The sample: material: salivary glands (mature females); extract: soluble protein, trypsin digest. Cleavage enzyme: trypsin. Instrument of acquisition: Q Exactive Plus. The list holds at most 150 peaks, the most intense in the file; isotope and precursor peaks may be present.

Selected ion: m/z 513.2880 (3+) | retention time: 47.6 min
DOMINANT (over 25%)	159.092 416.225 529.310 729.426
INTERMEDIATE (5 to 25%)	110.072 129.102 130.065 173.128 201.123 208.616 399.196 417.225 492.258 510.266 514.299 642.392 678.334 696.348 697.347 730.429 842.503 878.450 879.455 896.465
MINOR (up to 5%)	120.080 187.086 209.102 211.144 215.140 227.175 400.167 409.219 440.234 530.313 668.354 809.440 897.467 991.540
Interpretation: HASITWLSILPSGR
Confidence: almost certain
Mods: none
Calculated monoisotopic mass: 1536.8413 Da
Precursor mass error: +0.6 ppm
Explained intensity: 90%
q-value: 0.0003
Precursor neutral mass: 1536.842 Da
Fragment annotation: 416.225 y4, 729.426 y7, 529.310 y5, 159.092 imm. W, 417.225 y4 isotope, 696.348 b6, 878.450 b8-H2O, 678.334 b6-H2O, 642.392 y6, 730.429 y7 isotope, 208.616 y4²⁺, 492.258 b5-H2O, 510.266 b5, 399.196 y4-NH3, 879.455 b8-H2O isotope, 173.128 int SI-CO, 896.465 b8, 201.123 int SI, 110.072 imm. H, 514.299 int ITWL, 697.347 b6 isotope, 842.503 y8, 897.467 b8 isotope, 211.144 int LP, 530.313 y5 isotope, 668.354 a6, 215.140 int IT, 409.219 b4, 209.102 b2, 991.540 b9-H2O, 227.175 int IL